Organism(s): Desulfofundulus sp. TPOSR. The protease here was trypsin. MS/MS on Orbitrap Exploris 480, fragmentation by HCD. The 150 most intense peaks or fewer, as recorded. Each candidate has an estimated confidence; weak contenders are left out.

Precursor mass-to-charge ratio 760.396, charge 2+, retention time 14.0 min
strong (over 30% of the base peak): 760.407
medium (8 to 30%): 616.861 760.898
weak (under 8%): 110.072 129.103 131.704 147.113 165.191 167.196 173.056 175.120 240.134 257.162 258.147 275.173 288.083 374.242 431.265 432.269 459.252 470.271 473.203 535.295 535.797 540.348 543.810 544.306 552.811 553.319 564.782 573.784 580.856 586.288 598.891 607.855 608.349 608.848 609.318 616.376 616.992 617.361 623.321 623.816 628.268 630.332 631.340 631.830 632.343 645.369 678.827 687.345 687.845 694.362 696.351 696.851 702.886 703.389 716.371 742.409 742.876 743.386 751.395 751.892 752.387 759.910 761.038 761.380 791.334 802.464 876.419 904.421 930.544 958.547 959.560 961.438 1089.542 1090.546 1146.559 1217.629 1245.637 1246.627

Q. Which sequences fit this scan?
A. DGDPSRYLGKGVQK
Conf.: 0.90

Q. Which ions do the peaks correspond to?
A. 147.11 -> y1, 275.17 -> y2, 374.24 -> y3, 431.27 -> y4, 616.38 -> y6, 616.86 -> y11 2+, 702.89 -> y13 2+, 173.06 -> b2, 288.08 -> b3, 628.27 -> b6, 791.33 -> b7, 904.42 -> b8, 961.44 -> b9, 1089.54 -> b10, 1146.56 -> b11, 573.78 -> b11 2+, 1245.64 -> b12, 623.32 -> b12 2+, 687.35 -> b13 2+, 129.10 -> y1-H2O, 257.16 -> y2-H2O, 258.15 -> y2-NH3, 607.86 -> y11-H2O 2+, 608.35 -> y11-NH3 2+, 694.36 -> y13-NH3 2+, 564.78 -> b11-H2O 2+, 678.83 -> b13-NH3 2+, 876.42 -> a8, 1217.63 -> a12, 751.40 -> precursor-H2O 2+, 751.89 -> precursor-NH3 2+, 432.27 -> y4 isotope, 608.85 -> y11-NH3 2+ isotope, 617.36 -> y11 2+ isotope, 687.85 -> b13 2+ isotope, 703.39 -> y13 2+ isotope, 752.39 -> precursor-NH3 2+ isotope, 1090.55 -> b10 isotope

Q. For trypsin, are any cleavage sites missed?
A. 2 skipped, after R6 and K10.

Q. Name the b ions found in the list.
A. b2, b3, b6, b7, b8, b9, b10, b11, b12 and b13.